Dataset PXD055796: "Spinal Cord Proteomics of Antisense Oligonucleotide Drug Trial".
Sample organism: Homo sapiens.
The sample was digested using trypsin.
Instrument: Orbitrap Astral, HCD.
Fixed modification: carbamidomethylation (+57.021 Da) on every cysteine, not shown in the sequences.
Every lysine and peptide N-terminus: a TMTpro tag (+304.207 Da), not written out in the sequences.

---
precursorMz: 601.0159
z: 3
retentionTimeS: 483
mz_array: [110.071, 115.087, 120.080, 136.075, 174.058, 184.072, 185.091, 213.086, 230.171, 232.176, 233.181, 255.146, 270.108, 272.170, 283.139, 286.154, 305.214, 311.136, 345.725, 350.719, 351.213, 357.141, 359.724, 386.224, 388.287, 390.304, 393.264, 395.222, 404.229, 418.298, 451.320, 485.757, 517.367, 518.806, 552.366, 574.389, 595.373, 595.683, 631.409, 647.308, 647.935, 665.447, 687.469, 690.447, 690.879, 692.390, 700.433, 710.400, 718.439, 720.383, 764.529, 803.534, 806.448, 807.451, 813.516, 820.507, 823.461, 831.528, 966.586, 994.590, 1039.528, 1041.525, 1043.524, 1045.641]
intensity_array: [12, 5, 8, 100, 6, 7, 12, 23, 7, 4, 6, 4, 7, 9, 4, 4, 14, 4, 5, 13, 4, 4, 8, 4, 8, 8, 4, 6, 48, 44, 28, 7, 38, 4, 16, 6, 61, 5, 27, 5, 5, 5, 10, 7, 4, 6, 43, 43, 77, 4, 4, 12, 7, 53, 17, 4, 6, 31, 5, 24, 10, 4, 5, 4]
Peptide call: LVNSLYPDGSK (0.99)
Modified residues: only the fixed ones | Formula: C69[13C]14H135N15[15N]4O24 | Monoisotopic mass: 1800.0278 Da | Error: -1.1 ppm | Bond coverage: 9 of 10 | Protein: Transgelin (TAGLN, Q01995) | Protein positions: 65-75 | Order not shown by the fragments: G9-S10
Marked peaks:
* 451.320 = y1+ +K
* 595.373 = y3+ +GS
* 710.400 = y4+ +D
* 807.451 = y5+ +P
* 404.229 = y5++
* 485.757 = y6++ +Y
* 418.298 = b1+ +L
* 517.367 = b2+ +V
* 631.409 = b3+ +N
* 718.439 = b4+ +S
* 831.528 = b5+ +L
* 994.590 = b6+ +Y
* 692.390 = y4-H2O+
* 395.222 = y5-H2O++
* 700.433 = b4-H2O+
* 813.516 = b5-H2O+
* 390.304 = a1+
* 690.447 = a4+
* 803.534 = a5+
* 185.091 = int. PD-CO
* 213.086 = int. PD
* 270.108 = int. PDG
* 357.141 = int. PDGS
* 136.075 = imm Y
* 305.214 = whole tag